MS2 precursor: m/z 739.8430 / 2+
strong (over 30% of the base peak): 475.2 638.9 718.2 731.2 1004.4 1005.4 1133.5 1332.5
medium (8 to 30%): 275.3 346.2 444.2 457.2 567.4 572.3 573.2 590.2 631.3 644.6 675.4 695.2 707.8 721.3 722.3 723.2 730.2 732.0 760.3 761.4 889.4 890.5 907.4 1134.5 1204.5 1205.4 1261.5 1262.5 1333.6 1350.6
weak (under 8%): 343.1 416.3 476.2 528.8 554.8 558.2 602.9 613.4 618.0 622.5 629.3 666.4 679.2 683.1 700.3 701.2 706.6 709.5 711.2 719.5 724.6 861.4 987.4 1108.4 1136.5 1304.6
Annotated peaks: 731.2 precursor-H2O++, 1004.4 b9+, 1133.5 b10+, 1332.5 b13+, 475.2 y5+, 1005.4 b9+ iso1, 889.4 b8+, 346.2 y4+, 1204.5 b11+, 1333.6 b13+ iso1, 590.2 y6+, 1261.5 b12+, 1134.5 b10+ iso1, 572.3 b5+, 457.2 y5-H2O+, 760.3 b7+, 1262.5 b12+ iso1, 631.3 b12++, 567.4 b10++, 275.3 y3+, 1205.4 b11+ iso1, 907.4 y9+, 444.2 b4+, 890.5 b8+ iso1, 602.9 b11++, 476.2 y5+ iso1, 987.4 b9-NH3+, 861.4 a8+, 629.3 b6+, 416.3 a4+
Proposed sequence: RGVMQGMEDEAGAK 99%
Mods: none
Elemental formula: C58H99N19O22S2
Theoretical neutral mass: 1477.6653 Da
Matched intensity: 62%
Backbone bonds with an ion: 10 of 13
Source protein: Elongation factor G (fusA, A0A1E7YXP9)
Precursor neutral mass: 1477.671 Da
Residues whose order the peaks leave open: R1-M4

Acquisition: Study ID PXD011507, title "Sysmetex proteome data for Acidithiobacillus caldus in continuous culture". This sample is of Acidithiobacillus caldus origin. Digestion was done with trypsin. Run on LTQ Orbitrap Elite, fragmented with CID. Fragments were measured at unit resolution, so match them within 0.5 m/z.